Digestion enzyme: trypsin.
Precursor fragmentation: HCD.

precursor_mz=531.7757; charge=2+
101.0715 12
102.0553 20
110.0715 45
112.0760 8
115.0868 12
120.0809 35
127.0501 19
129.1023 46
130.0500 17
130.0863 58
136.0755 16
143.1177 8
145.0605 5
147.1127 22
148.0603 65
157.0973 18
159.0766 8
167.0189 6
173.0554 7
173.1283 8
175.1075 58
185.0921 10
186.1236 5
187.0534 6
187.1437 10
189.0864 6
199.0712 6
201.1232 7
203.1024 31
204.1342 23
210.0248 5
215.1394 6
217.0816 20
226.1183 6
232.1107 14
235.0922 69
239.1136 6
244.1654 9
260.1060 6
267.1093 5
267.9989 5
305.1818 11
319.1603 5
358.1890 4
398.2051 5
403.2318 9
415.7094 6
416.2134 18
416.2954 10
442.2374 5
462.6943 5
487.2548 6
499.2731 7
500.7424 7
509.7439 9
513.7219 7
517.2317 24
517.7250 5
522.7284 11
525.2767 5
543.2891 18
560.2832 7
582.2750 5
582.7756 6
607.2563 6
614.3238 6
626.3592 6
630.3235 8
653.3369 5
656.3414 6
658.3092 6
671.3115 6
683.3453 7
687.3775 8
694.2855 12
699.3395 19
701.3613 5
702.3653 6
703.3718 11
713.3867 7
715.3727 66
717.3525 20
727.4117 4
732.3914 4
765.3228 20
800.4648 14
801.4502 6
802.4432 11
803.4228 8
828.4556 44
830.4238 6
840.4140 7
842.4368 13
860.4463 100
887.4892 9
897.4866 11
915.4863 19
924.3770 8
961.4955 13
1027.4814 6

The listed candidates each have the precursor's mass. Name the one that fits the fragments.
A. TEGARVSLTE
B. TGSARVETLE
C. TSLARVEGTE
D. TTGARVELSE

D, i.e. TTGARVELSE. Looking at matched b and y ions, we get 5 for A, 5 for B, 4 for C and 11 for D.

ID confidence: near certain
Matched peaks: 148.0603 [y1+], 235.0922 [y2+], 732.3914 [y6+], 803.4228 [y7+], 860.4463 [y8+], 961.4955 [y9+], 203.1024 [b2+], 715.3727 [b7+], 358.1890 [b7++], 828.4556 [b8+], 915.4863 [b9+], 130.0500 [y1-H2O+], 217.0816 [y2-H2O+], 842.4368 [y8-H2O+], 185.0921 [b2-H2O+], 897.4866 [b9-H2O+], 175.1075 [a2+], 687.3775 [a7+], 800.4648 [a8+], 887.4892 [a9+], 102.0553 [immonium E]